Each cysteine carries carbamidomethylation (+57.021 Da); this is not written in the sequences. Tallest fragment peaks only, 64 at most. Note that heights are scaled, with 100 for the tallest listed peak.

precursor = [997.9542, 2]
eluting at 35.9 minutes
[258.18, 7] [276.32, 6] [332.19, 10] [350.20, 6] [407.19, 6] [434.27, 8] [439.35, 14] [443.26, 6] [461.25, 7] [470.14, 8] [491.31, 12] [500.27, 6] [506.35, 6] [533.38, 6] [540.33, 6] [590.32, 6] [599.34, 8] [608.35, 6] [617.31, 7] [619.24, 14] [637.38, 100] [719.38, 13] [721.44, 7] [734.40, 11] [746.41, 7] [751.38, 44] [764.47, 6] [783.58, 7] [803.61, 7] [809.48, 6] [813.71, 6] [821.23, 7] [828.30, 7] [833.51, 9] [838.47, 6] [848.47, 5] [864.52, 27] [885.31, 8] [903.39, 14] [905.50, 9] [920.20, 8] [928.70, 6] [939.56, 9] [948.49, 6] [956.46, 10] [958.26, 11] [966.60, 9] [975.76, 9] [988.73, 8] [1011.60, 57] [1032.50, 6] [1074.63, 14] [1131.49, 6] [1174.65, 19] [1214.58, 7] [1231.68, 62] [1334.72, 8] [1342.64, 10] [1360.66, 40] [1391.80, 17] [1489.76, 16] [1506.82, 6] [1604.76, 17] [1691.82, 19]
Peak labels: y3 439.35 | y4 540.33 | y5 637.38 | y6 751.38 | y7 864.52 | y8 1011.60 | y9 1174.65 | y10 1231.68 | y11 1360.66 | y12 1489.76 | y13 1604.76 | y14 1691.82 | y15^2 920.20 | y16^2 948.49 | b7 764.47 | b10 1131.49 | y2-H2O 258.18 | y6-NH3 734.40 | y10-NH3 1214.58 | y11-H2O 1342.64 | y16-H2O^2 939.56 | b6-H2O 617.31 | b7-H2O 746.41 | b9-H2O 966.60 | a9 956.46
Call: VGFSDEEGYFLNPTYEK
Posterior probability: 0.99
Alternatives: nothing close
Mods: none
Calculated monoisotopic mass: 1993.8945 Da
Matched intensity: 62%
Bond coverage: 14 of 16
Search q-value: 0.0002
Stretches of unproven order: Y15-K17

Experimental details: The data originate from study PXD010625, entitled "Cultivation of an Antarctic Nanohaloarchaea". Recorded for this sample: run type: fraction series; organism: Candidatus Nanohaloarchaeum antarcticus with Halorubrum lacusprofundi (enrichment co-culture); material: cells (whole cell protein extract); extract: SDS-PAGE gel slice, in-gel trypsin digest; fraction: gel slice 95-175 kDa. The protease here was trypsin. The mass spectrometer was Orbitrap Fusion Lumos. MS2 resolution: low (0.5 m/z tolerance).